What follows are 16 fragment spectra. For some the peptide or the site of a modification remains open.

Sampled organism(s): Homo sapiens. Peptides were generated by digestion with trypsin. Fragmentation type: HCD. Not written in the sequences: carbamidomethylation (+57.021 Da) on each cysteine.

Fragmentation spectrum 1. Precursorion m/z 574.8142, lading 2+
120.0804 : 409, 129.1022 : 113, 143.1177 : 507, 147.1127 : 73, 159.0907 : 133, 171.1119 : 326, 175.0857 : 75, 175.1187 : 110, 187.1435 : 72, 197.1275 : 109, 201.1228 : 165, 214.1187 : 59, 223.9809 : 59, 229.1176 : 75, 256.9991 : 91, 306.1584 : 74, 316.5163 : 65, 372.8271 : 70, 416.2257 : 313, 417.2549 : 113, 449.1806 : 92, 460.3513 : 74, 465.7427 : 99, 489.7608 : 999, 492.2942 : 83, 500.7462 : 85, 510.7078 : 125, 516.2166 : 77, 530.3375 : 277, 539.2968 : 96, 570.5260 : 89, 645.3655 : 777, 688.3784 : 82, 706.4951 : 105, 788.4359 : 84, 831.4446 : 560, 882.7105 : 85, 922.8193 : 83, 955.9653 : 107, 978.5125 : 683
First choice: AVFWDIKNR - 99%
Modified residues: none; Molecular formula: C54H81N15O13; Precursor error: +0.0 ppm; Matched intensity: 73%
Identified fragments: 175.1187 [y1] | 417.2549 [y3] | 530.3375 [y4] | 645.3655 [y5] | 831.4446 [y6] | 416.2257 [y6(2+)] | 978.5125 [y7] | 489.7608 [y7(2+)] | 539.2968 [y8(2+)] | 171.1119 [b2] | 143.1177 [a2] | 201.1228 [internal-DI-28] | 229.1176 [internal-DI] | 449.1806 [internal-FWD] | 120.0804 [imm. F] | 159.0907 [imm. W]

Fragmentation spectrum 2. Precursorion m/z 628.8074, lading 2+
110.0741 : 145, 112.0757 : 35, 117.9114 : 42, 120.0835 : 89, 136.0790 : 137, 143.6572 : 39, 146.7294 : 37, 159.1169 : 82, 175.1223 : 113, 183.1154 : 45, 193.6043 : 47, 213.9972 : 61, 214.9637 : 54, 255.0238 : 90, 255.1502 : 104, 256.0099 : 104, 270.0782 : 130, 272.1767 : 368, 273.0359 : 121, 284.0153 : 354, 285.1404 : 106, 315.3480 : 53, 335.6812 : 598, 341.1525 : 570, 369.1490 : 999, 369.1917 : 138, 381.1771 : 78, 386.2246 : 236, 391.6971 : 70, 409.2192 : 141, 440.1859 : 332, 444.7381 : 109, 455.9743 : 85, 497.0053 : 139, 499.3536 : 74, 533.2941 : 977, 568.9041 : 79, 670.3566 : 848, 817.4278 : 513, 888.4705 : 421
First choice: (carb)-PDIAFHFNPR - 85%; or anything else - 15%
Modified residues: carbamylation on the N-terminus; Molecular formula: C58H81N17O15; Precursor error: -7.6 ppm; Matched intensity: 18%
Identified fragments: 175.1223 [y1] | 272.1767 [y2] | 335.6812 [y5(2+)] | 255.1502 [y2-17] | 369.1917 [y3-17] | 110.0741 [imm. H] | 120.0835 [imm. F]

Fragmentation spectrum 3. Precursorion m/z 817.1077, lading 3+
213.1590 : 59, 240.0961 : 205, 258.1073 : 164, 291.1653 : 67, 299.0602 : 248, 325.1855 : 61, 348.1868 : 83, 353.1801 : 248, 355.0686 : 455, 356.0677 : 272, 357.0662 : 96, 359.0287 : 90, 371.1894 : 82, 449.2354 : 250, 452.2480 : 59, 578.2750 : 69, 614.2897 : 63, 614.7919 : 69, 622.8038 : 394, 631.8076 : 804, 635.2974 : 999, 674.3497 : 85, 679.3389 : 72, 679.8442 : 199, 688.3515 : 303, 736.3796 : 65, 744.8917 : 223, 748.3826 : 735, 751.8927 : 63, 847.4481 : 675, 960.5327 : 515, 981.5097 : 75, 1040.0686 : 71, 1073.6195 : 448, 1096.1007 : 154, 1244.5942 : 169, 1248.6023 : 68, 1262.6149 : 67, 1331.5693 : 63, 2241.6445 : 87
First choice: EQLVQAVHDNQILIVIGETGSGK isolated at M+1 - 90%
Modified residues: none; Molecular formula: C106H178N30O36; Matched intensity: 80%
Identified fragments: 291.1653 [y3] | 348.1868 [y4] | 449.2354 [y5] | 578.2750 [y6] | 635.2974 [y7] | 748.3826 [y8] | 847.4481 [y9] | 960.5327 [y10] | 1073.6195 [y11] | 1096.1007 [y21(2+)] | 258.1073 [b2] | 371.1894 [b3] | 1262.6149 [b11] | 631.8076 [b11(2+)] | 688.3515 [b12(2+)] | 744.8917 [b13(2+)] | 981.5097 [y19-17(2+)] | 240.0961 [b2-18] | 353.1801 [b3-18] | 452.2480 [b4-18] | 1244.5942 [b11-18] | 622.8038 [b11-18(2+)] | 679.3389 [b12-18(2+)] | 736.3796 [b13-17(2+)] | 213.1590 [internal-LV] | 679.8442 [b12-18(2+)+i]

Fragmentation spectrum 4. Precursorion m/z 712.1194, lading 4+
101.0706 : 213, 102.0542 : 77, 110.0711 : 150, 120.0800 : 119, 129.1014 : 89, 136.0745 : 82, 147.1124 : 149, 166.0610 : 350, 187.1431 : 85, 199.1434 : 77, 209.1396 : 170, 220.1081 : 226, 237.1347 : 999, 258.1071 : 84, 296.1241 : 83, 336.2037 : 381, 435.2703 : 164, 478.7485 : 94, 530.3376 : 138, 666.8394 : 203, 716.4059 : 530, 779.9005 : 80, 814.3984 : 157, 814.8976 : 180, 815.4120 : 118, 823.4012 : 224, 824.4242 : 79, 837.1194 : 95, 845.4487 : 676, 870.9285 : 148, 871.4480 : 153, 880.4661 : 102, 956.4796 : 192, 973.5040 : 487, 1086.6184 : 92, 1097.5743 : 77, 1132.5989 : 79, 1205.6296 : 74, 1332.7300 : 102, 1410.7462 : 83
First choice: VHVVFSTERYNPESLLQEGEGRLGK isolated at M+1 - 90%
Modified residues: none; Molecular formula: C125H198N36O40; Matched intensity: 75%
Identified fragments: 147.1124 [y1] | 530.3376 [y5] | 716.4059 [y7] | 845.4487 [y8] | 973.5040 [y9] | 237.1347 [b2] | 336.2037 [b3] | 435.2703 [b4] | 666.8394 [b11(2+)] | 823.4012 [b14(2+)] | 129.1014 [y1-18] | 956.4796 [y9-17] | 478.7485 [y9-17(2+)] | 814.3984 [b14-18(2+)] | 814.8976 [b14-17(2+)] | 870.9285 [b15-18(2+)] | 209.1396 [a2] | 199.1434 [internal-VV] | 258.1071 [internal-QE] | 101.0706 [imm. Q] | 102.0542 [imm. E] | 110.0711 [imm. H] | 120.0800 [imm. F] | 136.0745 [imm. Y]

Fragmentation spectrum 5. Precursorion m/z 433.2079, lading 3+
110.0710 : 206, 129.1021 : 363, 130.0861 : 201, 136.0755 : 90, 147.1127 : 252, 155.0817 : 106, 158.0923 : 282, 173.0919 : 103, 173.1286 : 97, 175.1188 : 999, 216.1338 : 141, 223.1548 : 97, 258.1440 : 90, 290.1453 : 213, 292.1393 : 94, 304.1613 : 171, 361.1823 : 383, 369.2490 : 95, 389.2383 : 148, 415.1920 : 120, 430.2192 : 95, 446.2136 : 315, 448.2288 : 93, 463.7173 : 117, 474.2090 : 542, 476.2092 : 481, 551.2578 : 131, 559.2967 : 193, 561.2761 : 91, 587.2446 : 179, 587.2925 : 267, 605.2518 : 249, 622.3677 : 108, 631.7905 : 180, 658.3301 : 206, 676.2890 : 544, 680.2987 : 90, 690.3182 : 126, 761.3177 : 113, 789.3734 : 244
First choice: (carb)-EAKHIAEDADR - 99%
Modified residues: carbamylation on the N-terminus; Molecular formula: C52H84N18O21; Precursor error: -3.1 ppm; Matched intensity: 45%
Identified fragments: 175.1188 [y1] | 290.1453 [y2] | 361.1823 [y3] | 476.2092 [y4] | 605.2518 [y5] | 676.2890 [y6] | 789.3734 [y7] | 463.7173 [y8(2+)] | 158.0923 [y1-17] | 587.2446 [y5-18] | 110.0710 [imm. H]

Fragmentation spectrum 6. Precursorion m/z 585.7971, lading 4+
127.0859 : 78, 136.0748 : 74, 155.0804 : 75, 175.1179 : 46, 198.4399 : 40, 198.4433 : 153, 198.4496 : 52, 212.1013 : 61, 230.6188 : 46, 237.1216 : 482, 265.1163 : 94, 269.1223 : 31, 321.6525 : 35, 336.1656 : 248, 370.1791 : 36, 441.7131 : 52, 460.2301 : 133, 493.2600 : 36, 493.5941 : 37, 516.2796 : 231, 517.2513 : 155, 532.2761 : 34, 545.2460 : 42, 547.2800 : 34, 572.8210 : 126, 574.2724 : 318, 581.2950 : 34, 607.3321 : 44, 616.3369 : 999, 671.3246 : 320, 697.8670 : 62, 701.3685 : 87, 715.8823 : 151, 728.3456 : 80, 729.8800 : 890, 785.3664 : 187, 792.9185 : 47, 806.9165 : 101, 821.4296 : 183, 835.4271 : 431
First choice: (ac)-EGRGMPPPLRGGPGGPGGPGGPMGR - 90%
Modified residues: acetylation on the N-terminus; Molecular formula: C98H158N34O29S2; Precursor error: +9.3 ppm; Matched intensity: 29%
Identified fragments: 175.1179 [y1] | 460.2301 [y4] | 230.6188 [y4(2+)] | 517.2513 [y5] | 574.2724 [y6] | 671.3246 [y7] | 336.1656 [y7(2+)] | 728.3456 [y8] | 785.3664 [y9] | 441.7131 [y10(2+)] | 127.0859 [internal-GP-28] | 155.0804 [internal-GP] | 212.1013 [internal-GGP] | 269.1223 [internal-GGPG]

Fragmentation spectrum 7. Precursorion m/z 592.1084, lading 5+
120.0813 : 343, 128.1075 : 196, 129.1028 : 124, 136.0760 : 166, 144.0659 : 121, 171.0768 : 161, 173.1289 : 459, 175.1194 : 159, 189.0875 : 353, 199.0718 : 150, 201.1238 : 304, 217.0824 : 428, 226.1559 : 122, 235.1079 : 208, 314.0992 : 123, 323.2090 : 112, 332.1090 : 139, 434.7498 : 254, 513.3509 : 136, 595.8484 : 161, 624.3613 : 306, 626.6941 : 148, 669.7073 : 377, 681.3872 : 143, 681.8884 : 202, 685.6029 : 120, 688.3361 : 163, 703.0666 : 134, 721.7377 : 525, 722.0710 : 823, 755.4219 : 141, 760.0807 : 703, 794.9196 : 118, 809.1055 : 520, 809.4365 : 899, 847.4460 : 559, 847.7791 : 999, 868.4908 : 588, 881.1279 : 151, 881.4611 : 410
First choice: VTDTDFDGVEVRVFEGPPKPEEPLKR - 99%
Modified residues: none; Molecular formula: C132H206N34O43; Precursor error: +2.6 ppm; Matched intensity: 84%
Identified fragments: 175.1194 [y1] | 513.3509 [y4] | 868.4908 [y7] | 434.7498 [y7(2+)] | 595.8484 [y10(2+)] | 624.3613 [y11(2+)] | 626.6941 [y16(3+)] | 669.7073 [y17(3+)] | 721.7377 [y19(3+)] | 760.0807 [y20(3+)] | 809.1055 [y21(3+)] | 847.4460 [y22(3+)] | 881.1279 [y23(3+)] | 201.1238 [b2] | 173.1289 [a2] | 189.0875 [internal-TD-28] | 199.0718 [internal-TD-18] | 217.0824 [internal-TD] | 226.1559 [internal-PK] | 314.0992 [internal-DTD-18] | 323.2090 [internal-PPK] | 332.1090 [internal-DTD] | 120.0813 [imm. F] | 722.0710 [y19(3+)+i] | 809.4365 [y21(3+)+i] | 847.7791 [y22(3+)+i] | 881.4611 [y23(3+)+i]

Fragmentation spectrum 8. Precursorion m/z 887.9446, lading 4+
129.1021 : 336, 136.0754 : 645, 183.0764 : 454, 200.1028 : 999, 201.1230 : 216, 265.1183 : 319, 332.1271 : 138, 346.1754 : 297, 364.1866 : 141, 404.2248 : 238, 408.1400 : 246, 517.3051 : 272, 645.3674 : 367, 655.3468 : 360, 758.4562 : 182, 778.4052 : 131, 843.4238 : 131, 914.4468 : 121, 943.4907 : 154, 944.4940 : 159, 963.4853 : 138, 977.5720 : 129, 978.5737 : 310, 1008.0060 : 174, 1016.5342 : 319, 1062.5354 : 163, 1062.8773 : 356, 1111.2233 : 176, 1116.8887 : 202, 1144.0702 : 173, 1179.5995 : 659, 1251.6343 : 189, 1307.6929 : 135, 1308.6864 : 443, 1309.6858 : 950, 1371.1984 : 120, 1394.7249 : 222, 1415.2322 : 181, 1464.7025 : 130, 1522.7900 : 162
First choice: AQYEDIAQKSKAEAESLYQSKYEELQITAGR isolated at M+1 - 90%
Modified residues: none; Molecular formula: C154H243N41O55; Matched intensity: 64%
Identified fragments: 404.2248 [y4] | 517.3051 [y5] | 645.3674 [y6] | 758.4562 [y7] | 1016.5342 [y9] | 1179.5995 [y10] | 1307.6929 [y11] | 1394.7249 [y12] | 1522.7900 [y13] | 843.4238 [y14(2+)] | 943.4907 [y16(2+)] | 1008.0060 [y17(2+)] | 1062.5354 [y28(3+)] | 1116.8887 [y29(3+)] | 200.1028 [b2] | 183.0764 [b2-17] | 201.1230 [internal-SL] | 346.1754 [internal-SLY-18] | 364.1866 [internal-SLY] | 408.1400 [internal-YED] | 136.0754 [imm. Y] | 1062.8773 [y28(3+)+i] | 1308.6864 [y11+i]

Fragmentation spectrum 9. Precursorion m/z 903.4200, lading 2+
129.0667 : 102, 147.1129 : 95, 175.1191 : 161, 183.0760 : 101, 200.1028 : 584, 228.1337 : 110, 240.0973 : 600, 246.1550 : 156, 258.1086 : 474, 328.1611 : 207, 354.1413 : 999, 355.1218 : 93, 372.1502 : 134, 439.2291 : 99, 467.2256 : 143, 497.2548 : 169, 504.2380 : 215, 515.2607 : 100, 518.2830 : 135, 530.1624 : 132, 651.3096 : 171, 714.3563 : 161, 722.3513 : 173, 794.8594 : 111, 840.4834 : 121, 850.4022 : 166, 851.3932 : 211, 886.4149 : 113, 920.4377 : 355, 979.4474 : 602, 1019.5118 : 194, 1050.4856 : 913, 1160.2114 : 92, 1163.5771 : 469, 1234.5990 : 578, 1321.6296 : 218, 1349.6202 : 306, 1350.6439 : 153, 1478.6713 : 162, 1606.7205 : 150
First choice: AQQEDALAQ(deam)QAFEEAR - 65%; or AQQEDALAQQ(deam)AFEEAR - 30%
Identified fragments (first sequence): 175.1191 [y1] | 246.1550 [y2] | 504.2380 [y4] | 651.3096 [y5] | 722.3513 [y6] | 850.4022 [y7] | 979.4474 [y8] | 1050.4856 [y9] | 1163.5771 [y10] | 1234.5990 [y11] | 1349.6202 [y12] | 1478.6713 [y13] | 1606.7205 [y14] | 200.1028 [b2] | 328.1611 [b3] | 794.8594 [y14-18(2+)] | 183.0760 [b2-17] | 240.0973 [internal-QE-18] | 258.1086 [internal-QE]

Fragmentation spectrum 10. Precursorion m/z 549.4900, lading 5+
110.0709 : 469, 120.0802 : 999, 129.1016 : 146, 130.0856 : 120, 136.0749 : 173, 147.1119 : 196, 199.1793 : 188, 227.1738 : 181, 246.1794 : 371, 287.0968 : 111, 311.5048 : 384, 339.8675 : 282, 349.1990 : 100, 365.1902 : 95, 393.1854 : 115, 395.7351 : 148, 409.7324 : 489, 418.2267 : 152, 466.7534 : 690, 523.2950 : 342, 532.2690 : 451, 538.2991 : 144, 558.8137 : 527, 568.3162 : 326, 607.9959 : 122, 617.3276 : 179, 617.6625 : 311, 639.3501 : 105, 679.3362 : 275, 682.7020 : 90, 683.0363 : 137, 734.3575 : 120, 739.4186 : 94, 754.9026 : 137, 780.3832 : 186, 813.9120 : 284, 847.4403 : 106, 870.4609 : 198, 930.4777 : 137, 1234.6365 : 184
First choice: RKPADLHNLAPGTHPPFLTFNGDVK isolated at M+1 - 90%
Modified residues: none; Molecular formula: C125H192N36O34; Matched intensity: 77%
Identified fragments: 147.1119 [y1] | 246.1794 [y2] | 418.2267 [y4] | 532.2690 [y5] | 679.3362 [y6] | 780.3832 [y7] | 1234.6365 [y11] | 813.9120 [y15(2+)] | 568.3162 [b5] | 409.7324 [b7(2+)] | 466.7534 [b8(2+)] | 311.5048 [b8(3+)] | 523.2950 [b9(2+)] | 349.1990 [b9(3+)] | 558.8137 [b10(2+)] | 754.9026 [b14(2+)] | 617.3276 [b17(3+)] | 129.1016 [y1-18] | 130.0856 [y1-17] | 287.0968 [internal-NGD] | 365.1902 [internal-LHN] | 393.1854 [internal-PGTH] | 110.0709 [imm. H] | 120.0802 [imm. F] | 617.6625 [b17(3+)+i]

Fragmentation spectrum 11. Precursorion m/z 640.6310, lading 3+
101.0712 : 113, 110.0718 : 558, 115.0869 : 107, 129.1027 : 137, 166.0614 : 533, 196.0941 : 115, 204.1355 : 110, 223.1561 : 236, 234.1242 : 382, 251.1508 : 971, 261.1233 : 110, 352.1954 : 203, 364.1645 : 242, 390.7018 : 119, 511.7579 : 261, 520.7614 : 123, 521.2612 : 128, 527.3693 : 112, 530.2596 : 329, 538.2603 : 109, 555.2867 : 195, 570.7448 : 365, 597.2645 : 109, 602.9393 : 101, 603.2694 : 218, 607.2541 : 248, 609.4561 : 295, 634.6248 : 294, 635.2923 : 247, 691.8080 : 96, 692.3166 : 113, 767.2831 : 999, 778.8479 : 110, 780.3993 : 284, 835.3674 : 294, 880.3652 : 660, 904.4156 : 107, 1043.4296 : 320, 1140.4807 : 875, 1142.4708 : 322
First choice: NIHTGEKPFECKDCGK - 90%
Modified residues: only the fixed ones; Molecular formula: C80H126N24O27S2; Precursor error: +2.4 ppm; Matched intensity: 31%
Identified fragments: 204.1355 [y2] | 364.1645 [y3] | 1043.4296 [y8] | 1140.4807 [y9] | 570.7448 [y9(2+)] | 780.3993 [b7] | 390.7018 [b7(2+)] | 129.1027 [y1-18] | 634.6248 [prec-18(3+)] | 352.1954 [internal-IHT] | 110.0718 [imm. H]

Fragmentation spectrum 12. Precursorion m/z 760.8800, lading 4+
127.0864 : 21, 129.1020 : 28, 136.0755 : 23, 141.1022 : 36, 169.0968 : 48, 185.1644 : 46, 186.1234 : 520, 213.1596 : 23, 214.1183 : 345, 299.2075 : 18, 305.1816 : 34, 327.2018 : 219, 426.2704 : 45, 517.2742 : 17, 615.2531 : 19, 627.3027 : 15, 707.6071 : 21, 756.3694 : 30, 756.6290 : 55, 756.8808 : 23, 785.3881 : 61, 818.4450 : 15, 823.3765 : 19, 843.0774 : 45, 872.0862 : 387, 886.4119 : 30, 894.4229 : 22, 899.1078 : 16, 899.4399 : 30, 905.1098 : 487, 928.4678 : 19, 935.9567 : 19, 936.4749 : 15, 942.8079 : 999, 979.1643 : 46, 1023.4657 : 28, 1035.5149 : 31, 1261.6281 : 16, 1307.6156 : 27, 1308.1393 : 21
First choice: NVLVSEDNVAKVSDFGLTKEASSTQDTGK isolated at M+1 - 70%; or NVLVSEDN(deam)VAKVSDFGLTKEASSTQDTGK - 20%
Identified fragments (first sequence): 305.1816 [y3] | 823.3765 [y8] | 894.4229 [y9] | 1023.4657 [y10] | 785.3881 [y15(2+)] | 886.4119 [y17(2+)] | 935.9567 [y18(2+)] | 1035.5149 [y20(2+)] | 843.0774 [y24(3+)] | 1307.6156 [y25(2+)] | 872.0862 [y25(3+)] | 905.1098 [y26(3+)] | 942.8079 [y27(3+)] | 214.1183 [b2] | 327.2018 [b3] | 426.2704 [b4] | 129.1020 [y1-18] | 936.4749 [b18-17(2+)] | 186.1234 [a2] | 299.2075 [a3] | 756.3694 [prec-17(4+)] | 185.1644 [internal-VL-28] | 213.1596 [internal-VL]

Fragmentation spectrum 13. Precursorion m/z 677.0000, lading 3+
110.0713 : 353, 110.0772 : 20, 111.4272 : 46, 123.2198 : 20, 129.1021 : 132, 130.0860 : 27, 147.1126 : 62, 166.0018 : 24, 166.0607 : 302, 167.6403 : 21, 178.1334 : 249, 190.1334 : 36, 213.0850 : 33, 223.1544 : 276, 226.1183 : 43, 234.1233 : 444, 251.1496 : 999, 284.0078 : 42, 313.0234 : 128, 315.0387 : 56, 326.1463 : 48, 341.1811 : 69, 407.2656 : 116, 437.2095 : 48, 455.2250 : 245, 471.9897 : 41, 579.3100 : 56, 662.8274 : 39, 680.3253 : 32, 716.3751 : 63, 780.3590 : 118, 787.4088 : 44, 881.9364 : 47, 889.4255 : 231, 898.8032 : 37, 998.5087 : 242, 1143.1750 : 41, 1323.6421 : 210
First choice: LHPDKN(deam)PNNPNAHGDFLK - 45%; or LHPDKNPNNPNAHGDFLK isolated at M+1 - 15%; or LHPDKNPN(deam)NPNAHGDFLK - 15%; or LHPDKNPNN(deam)PNAHGDFLK - 10%
Identified fragments (first sequence): 147.1126 [y1] | 407.2656 [y3] | 579.3100 [y5] | 716.3751 [y6] | 787.4088 [y7] | 998.5087 [y9] | 1323.6421 [y12] | 251.1496 [b2] | 129.1021 [y1-18] | 130.0860 [y1-17] | 223.1544 [a2] | 213.0850 [internal-PD] | 326.1463 [internal-PNN] | 341.1811 [internal-PDK] | 455.2250 [internal-KN(deam)PN] | 110.0713 [imm. H]

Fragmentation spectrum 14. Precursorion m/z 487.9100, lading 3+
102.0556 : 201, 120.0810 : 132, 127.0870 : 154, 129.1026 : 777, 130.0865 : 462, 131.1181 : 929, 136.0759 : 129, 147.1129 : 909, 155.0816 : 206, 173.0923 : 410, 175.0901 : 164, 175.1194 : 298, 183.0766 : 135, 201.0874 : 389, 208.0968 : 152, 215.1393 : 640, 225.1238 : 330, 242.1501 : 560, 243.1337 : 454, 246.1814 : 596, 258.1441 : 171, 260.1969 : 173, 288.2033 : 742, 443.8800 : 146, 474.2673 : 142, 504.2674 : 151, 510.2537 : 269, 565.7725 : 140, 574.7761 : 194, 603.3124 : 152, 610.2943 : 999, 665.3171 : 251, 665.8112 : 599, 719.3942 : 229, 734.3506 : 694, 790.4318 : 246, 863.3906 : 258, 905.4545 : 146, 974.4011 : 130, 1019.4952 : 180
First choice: LQAENDASKEEVK isolated at M+1 - 85%; or anything else - 15%
Modified residues: none; Molecular formula: C60H101N17O25; Matched intensity: 59%
Identified fragments: 147.1129 [y1] | 246.1814 [y2] | 504.2674 [y4] | 719.3942 [y6] | 790.4318 [y7] | 905.4545 [y8] | 1019.4952 [y9] | 510.2537 [y9(2+)] | 574.7761 [y10(2+)] | 610.2943 [y11(2+)] | 242.1501 [b2] | 129.1026 [y1-18] | 130.0865 [y1-17] | 565.7725 [y10-18(2+)] | 665.3171 [y12-18(2+)] | 665.8112 [y12-17(2+)] | 225.1238 [b2-17] | 173.0923 [internal-AE-28] | 183.0766 [internal-AE-18] | 201.0874 [internal-AE] | 258.1441 [internal-KE] | 102.0556 [imm. E]

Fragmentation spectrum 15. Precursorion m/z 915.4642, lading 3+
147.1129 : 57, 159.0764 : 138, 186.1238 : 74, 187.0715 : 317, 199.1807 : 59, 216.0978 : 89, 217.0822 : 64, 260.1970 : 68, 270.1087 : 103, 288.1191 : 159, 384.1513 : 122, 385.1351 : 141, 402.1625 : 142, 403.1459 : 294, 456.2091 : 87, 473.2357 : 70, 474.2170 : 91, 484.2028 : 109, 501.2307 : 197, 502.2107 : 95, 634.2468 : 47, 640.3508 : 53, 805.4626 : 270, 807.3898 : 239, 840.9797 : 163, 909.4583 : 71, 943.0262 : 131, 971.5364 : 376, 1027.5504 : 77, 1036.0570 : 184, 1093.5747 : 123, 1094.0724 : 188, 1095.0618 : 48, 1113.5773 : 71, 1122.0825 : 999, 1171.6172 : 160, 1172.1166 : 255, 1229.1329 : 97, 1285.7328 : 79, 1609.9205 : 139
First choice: DATNVGDEGGFAPNILENKEGLELLK isolated at M+1 - 85%; or DATN(deam)VGDEGGFAPNILENKEGLELLK - 5%
Modified residues: none; Molecular formula: C119H191N31O43; Matched intensity: 80%
Identified fragments (first sequence): 147.1129 [y1] | 260.1970 [y2] | 1285.7328 [y11] | 1609.9205 [y14] | 805.4626 [y14(2+)] | 840.9797 [y15(2+)] | 943.0262 [y17(2+)] | 971.5364 [y18(2+)] | 1036.0570 [y19(2+)] | 1093.5747 [y20(2+)] | 1122.0825 [y21(2+)] | 1171.6172 [y22(2+)] | 187.0715 [b2] | 288.1191 [b3] | 402.1625 [b4] | 501.2307 [b5] | 1027.5504 [y19-17(2+)] | 1113.5773 [y21-17(2+)] | 270.1087 [b3-18] | 384.1513 [b4-18] | 385.1351 [b4-17] | 484.2028 [b5-17] | 159.0764 [a2] | 473.2357 [a5] | 909.4583 [prec-17(3+)] | 216.0978 [internal-TN] | 1094.0724 [y20(2+)+i] | 1172.1166 [y22(2+)+i]

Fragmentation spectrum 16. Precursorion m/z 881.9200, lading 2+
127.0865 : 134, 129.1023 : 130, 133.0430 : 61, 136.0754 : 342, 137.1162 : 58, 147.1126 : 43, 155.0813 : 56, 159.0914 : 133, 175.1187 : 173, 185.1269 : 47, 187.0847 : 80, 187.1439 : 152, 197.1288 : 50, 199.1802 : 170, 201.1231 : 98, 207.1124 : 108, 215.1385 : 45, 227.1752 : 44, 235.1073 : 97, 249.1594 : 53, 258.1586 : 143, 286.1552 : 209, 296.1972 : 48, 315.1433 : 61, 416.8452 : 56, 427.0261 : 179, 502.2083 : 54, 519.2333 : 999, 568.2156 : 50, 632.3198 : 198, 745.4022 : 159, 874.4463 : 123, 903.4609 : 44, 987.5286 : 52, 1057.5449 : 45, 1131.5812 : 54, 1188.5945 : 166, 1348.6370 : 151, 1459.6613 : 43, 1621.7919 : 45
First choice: VWQCGGSLEIIPCSR isolated at M+1 - 80%; or VWQ(deam)CGGSLEIIPCSR - 10%
Identified fragments (first sequence): 175.1187 [y1] | 519.2333 [y4] | 632.3198 [y5] | 745.4022 [y6] | 874.4463 [y7] | 987.5286 [y8] | 1131.5812 [y10] | 1188.5945 [y11] | 1348.6370 [y12] | 286.1552 [b2] | 502.2083 [y4-17] | 1459.6613 [y13-17] | 258.1586 [a2] | 199.1802 [internal-II-28] | 201.1231 [internal-SL] | 227.1752 [internal-II] | 315.1433 [internal-WQ] | 133.0430 [imm. C(cam)] | 159.0914 [imm. W]